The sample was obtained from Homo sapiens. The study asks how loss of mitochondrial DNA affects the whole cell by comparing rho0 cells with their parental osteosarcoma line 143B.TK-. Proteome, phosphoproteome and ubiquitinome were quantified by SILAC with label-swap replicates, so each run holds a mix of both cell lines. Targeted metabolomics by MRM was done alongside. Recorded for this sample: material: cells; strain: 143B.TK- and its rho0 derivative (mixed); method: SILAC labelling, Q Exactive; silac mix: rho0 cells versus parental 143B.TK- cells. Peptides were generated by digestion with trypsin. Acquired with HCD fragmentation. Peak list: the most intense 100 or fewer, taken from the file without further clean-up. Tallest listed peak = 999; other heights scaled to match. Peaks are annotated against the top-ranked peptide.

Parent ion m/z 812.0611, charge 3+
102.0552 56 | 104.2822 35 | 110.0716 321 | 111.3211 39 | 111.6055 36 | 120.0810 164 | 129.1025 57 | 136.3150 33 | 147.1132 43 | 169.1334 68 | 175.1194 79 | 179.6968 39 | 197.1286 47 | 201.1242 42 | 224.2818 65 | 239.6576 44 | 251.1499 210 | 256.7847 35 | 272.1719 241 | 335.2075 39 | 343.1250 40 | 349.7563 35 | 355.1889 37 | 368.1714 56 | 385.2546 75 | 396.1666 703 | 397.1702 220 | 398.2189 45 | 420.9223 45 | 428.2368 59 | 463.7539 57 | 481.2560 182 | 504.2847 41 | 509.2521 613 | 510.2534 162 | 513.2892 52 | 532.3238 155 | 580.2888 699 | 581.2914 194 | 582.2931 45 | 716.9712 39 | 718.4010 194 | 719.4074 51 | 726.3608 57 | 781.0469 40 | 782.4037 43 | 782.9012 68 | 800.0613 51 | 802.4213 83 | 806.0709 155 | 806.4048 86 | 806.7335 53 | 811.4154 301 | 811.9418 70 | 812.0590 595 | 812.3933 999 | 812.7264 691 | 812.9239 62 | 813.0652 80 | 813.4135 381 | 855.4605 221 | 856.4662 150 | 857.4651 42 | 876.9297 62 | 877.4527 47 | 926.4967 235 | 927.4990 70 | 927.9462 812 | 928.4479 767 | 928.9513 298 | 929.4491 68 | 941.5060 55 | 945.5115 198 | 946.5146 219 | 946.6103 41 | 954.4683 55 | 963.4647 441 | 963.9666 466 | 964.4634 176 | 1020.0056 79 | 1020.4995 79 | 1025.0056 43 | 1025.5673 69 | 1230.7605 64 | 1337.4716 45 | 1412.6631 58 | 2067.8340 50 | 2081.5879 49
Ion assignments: 102.0552: imm E, 110.0716: imm H, 120.0810: imm F, 169.1334: int(PV-CO), 175.1194: y1, 197.1286: int(PV), 251.1499: int(HL), 272.1719: y2, 368.1714: a3, 385.2546: y3, 396.1666: b3, 397.1702: b3 isotope, 398.2189: int(FHL), 428.2368: y6++, 463.7539: y7++, 481.2560: a4, 509.2521: b4, 510.2534: b4 isotope, 513.2892: y8++, 532.3238: y4, 580.2888: b5, 581.2914: b5 isotope, 582.2931: b5 2nd isotope, 718.4010: y5, 719.4074: y5 isotope, 812.0590: p+++, 812.3933: p+++ isotope, 812.7264: p+++ 2nd isotope, 813.0652: p+++ 3rd isotope, 855.4605: y6, 856.4662: y6 isotope, 857.4651: y6 2nd isotope, 926.4967: y7, 927.4990: y7 isotope, 927.9462: y15++, 928.4479: y15++ isotope, 928.9513: y15++ 2nd isotope, 929.4491: y15++ 3rd isotope, 954.4683: y16-H2O++, 963.4647: y16++, 963.9666: y16++ isotope, 964.4634: y16++ 2nd isotope, 1020.0056: y17++, 1020.4995: y17++ isotope, 1025.5673: y8
Proposed sequence: [Gln->pyro-Glu]-QFHLAPVMDEEEVAHWFLPR
Match probability: 99%
Also possible: nothing close
Elemental formula: C114H160N28O30S
Bonds covered: 11 of 19
Protein match: Glycylpeptide N-tetradecanoyltransferase 2 (NMT2, O60551)
Location: 361-380
Taxon: Homo sapiens
Measured neutral mass: 2433.161 Da